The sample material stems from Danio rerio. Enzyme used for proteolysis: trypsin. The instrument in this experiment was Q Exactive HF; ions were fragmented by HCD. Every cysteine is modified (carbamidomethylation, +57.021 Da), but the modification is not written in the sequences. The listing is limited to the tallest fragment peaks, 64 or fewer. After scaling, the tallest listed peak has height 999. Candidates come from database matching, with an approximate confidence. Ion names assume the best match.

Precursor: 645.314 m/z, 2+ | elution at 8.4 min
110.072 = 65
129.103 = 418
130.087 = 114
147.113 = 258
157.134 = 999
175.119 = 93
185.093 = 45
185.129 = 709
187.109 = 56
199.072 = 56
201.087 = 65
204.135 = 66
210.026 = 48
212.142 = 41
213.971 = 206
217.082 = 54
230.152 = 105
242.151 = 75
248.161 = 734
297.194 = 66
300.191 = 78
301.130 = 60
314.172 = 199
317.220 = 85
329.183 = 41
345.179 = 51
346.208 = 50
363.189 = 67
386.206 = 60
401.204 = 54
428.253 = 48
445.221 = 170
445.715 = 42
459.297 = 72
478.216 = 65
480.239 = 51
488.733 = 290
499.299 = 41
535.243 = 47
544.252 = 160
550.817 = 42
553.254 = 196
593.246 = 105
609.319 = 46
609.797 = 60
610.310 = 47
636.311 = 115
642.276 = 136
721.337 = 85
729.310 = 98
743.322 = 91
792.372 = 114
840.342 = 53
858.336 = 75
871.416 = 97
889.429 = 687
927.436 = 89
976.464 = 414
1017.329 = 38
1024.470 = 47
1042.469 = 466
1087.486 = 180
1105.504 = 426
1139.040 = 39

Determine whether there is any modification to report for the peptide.
No modification to report.

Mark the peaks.
147.113 y1 | 248.161 y2 | 363.189 y3 | 478.216 y4 | 593.246 y5 | 721.337 y6 | 792.372 y7 | 889.429 y8 | 445.221 y8++ | 976.464 y9 | 488.733 y9++ | 1105.504 y10 | 553.254 y10++ | 609.797 y11++ | 185.129 b2 | 314.172 b3 | 401.204 b4 | 927.436 b9 | 1042.469 b10 | 129.103 y1-H2O | 130.087 y1-NH3 | 230.152 y2-H2O | 345.179 y3-H2O | 871.416 y8-H2O | 1087.486 y10-H2O | 544.252 y10-H2O++ | 1024.470 b10-H2O | 157.134 a2 | 636.311 precursor-H2O++ | 185.093 internal SP | 199.072 internal ES-H2O | 217.082 internal ES | 297.194 internal PAK | 642.276 internal PAKDDD

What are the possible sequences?
AIESPAKDDDTK [0.99]

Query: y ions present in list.
y1, y2, y3, y4, y5, y6, y7, y8, y9, y10 and y11.

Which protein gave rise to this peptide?
Receptor expression-enhancing protein 5 (reep5, Q6PBX9), residues 74 to 85.